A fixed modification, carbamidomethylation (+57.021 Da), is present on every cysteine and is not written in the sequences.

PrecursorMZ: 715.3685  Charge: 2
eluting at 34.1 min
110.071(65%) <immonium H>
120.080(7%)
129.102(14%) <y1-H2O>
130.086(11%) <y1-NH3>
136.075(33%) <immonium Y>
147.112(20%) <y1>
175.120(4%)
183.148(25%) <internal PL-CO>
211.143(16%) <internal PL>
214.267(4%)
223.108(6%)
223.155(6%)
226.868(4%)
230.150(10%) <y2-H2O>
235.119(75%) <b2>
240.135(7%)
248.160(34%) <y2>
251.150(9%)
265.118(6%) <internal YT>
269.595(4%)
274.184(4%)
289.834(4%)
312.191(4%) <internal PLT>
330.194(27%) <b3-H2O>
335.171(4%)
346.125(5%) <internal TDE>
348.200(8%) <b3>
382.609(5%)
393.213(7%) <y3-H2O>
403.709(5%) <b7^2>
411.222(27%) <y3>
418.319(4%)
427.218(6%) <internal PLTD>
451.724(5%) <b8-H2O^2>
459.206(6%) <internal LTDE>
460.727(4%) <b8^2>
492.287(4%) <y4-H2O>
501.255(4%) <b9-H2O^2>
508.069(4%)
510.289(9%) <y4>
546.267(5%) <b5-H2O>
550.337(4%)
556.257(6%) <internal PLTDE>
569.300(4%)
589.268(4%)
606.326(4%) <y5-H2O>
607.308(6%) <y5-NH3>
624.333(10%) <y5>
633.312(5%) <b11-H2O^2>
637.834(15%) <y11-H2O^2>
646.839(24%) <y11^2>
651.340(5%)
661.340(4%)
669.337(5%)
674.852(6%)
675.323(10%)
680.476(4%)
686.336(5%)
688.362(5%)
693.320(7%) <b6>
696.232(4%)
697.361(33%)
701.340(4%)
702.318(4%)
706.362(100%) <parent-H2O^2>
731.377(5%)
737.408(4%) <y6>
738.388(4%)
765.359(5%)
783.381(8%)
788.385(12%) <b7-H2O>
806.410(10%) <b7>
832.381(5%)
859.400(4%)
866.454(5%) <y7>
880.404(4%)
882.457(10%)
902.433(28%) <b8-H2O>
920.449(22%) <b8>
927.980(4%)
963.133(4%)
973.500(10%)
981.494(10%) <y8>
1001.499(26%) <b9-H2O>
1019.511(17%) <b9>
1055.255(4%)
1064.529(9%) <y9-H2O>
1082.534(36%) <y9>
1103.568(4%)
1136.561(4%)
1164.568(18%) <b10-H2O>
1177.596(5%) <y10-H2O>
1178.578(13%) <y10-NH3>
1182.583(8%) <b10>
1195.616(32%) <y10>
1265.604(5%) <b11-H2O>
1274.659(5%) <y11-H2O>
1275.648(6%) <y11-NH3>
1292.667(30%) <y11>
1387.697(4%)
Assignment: HPLTDEINVYTK
Confidence in the match: 99%
Mods: none
Chemical formula: C64H100N16O21
Monoisotopic mass: 1428.7249 Da
Intensity explained: 78%
Bond coverage: 11 of 11
Measured neutral mass: 1428.722 Da
Order not shown by the fragments: none

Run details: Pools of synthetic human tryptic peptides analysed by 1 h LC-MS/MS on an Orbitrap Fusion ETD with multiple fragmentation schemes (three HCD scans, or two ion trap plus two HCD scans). Experimental condition: run type: standard. Peptides were fragmented with HCD. These are synthetic peptides, not a digest.